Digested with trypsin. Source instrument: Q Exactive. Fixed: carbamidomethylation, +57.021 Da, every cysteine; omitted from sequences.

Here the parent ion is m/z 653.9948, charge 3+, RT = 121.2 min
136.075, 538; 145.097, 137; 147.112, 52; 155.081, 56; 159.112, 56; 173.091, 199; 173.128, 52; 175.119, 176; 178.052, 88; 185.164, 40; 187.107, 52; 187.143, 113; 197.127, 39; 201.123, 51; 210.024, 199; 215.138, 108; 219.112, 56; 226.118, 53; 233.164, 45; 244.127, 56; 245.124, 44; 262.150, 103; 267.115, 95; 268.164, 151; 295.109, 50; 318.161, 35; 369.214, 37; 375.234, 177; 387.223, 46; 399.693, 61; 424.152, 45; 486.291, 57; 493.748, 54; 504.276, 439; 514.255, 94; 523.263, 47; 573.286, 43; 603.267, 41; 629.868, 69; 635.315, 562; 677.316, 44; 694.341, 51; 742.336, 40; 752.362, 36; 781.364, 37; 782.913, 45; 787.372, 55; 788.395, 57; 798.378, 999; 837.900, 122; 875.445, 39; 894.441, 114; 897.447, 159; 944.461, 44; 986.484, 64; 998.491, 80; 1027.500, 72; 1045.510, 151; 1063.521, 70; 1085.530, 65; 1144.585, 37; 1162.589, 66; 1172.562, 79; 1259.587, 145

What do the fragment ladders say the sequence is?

A precursor at m/z 653.9948 with charge 3+ means a neutral mass of 1958.963 Da.

y ions read from the C-terminal end; the starting point is water plus a proton (19.018):
y1 175.119: +156.101 = R
y2 262.150: +87.031 = S
y3 375.234: +113.084 = L/I
y4 504.276: +129.042 = E
y5 635.315: +131.039 = M
y6 798.378: +163.063 = Y
y7 897.447: +99.069 = V
y8 998.491: +101.044 = T
y9 1085.530: +87.039 = S
y10 1172.562: +87.032 = S
y11 1259.587: +87.025 = S
MH+ exceeds the last y ion by 700.38, corresponding to residues not identified by this step

Starting from a proton (1.007), the b series reads from the N-terminus:
b2 173.091: +172.084 = maybe A + T; order not shown
b4 387.223: +214.132 = maybe L/I + T; order not shown
b 573.286: +186.063 = maybe W, or A + D, or E + G; order not shown
b 875.445: +302.159 = residues not identified by this step
b 1063.521: +188.076 = maybe G + M, or S + T; order not shown
b 1162.589: +99.068 = V

Across the two ladders, b 573.286 to the complement of y 1259.587: 128.10 = K

The steps fix (172.084 Da)(214.132 Da)(186.063 Da)KSSSTVYMELSR, where a mass stands for residues that they leave open. L is written for L/I.

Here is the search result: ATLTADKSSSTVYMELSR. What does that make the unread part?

172.084: AT, 172.085 by calculation
214.132: LT, 214.132 by calculation
186.063: AD, 186.064 by calculation
Peptide mass: 1958.962 Da (calculated).

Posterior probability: 0.99
Peak annotations: 136.075 -> imm Y; 145.097 -> a2; 155.081 -> b2-18; 173.091 -> b2; 173.128 -> int. TV-28; 175.119 -> y1; 187.143 -> int. TL-28; 197.127 -> int. TL-18; 201.123 -> int. TV; 215.138 -> int. TL; 244.127 -> y4-17^2; 245.124 -> y2-17; 262.150 -> y2; 267.115 -> int. YM-28; 268.164 -> b3-18; 295.109 -> int. YM; 318.161 -> y5^2; 369.214 -> b4-18; 375.234 -> y3; 387.223 -> b4; 399.693 -> y6^2; 424.152 -> int. YME; 504.276 -> y4; 523.263 -> b11-18^2; 573.286 -> b6; 635.315 -> y5; 694.341 -> y12^2; 787.372 -> y14^2; 798.378 -> y6; 837.900 -> y15^2; 875.445 -> b9; 894.441 -> y16^2; 897.447 -> y7; 944.461 -> b10-18; 998.491 -> y8; 1045.510 -> b11-18; 1063.521 -> b11; 1085.530 -> y9; 1144.585 -> b12-18; 1162.589 -> b12; 1172.562 -> y10; 1259.587 -> y11